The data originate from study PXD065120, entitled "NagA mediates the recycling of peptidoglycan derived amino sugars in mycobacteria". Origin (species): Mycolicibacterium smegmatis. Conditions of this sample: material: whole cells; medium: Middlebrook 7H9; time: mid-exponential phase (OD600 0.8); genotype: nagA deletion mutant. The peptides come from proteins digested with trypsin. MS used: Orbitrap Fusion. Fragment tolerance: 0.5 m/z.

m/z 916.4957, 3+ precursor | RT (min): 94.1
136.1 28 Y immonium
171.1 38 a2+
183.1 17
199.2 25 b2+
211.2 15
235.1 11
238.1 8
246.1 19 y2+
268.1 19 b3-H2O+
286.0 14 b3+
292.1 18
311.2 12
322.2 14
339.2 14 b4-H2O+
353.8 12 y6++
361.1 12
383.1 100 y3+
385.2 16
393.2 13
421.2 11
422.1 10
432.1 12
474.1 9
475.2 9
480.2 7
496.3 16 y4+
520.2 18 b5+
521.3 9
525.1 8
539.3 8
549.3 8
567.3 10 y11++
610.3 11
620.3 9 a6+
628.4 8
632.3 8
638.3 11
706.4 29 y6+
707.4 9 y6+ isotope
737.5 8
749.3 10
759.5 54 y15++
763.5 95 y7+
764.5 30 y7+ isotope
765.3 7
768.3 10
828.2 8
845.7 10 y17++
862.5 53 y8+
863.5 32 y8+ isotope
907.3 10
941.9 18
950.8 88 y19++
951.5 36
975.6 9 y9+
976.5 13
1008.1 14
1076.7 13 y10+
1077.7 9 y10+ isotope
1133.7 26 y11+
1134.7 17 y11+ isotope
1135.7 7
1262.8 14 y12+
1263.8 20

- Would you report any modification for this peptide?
  None to report.

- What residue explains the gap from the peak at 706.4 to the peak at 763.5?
  The gap amounts to 57.1; the matching residue is glycine (G) at residue mass 57.0.

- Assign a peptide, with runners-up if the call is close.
  VVSAYQSLPIGDPSAEGTLVGPLIHAR (prob. 99%)

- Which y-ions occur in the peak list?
  y2, y3, y4, y6, y7, y8, y9, y10, y11, y12, y15, y17 and y19.

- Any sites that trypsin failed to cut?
  No, none.

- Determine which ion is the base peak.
  What appears at m/z 383.1 is y3+, namely the last 3 residues (HAR), charge 1+.

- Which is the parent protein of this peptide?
  aldehyde dehydrogenase (NAD(+)) (pcd, I7G4T8), residues 336 to 362.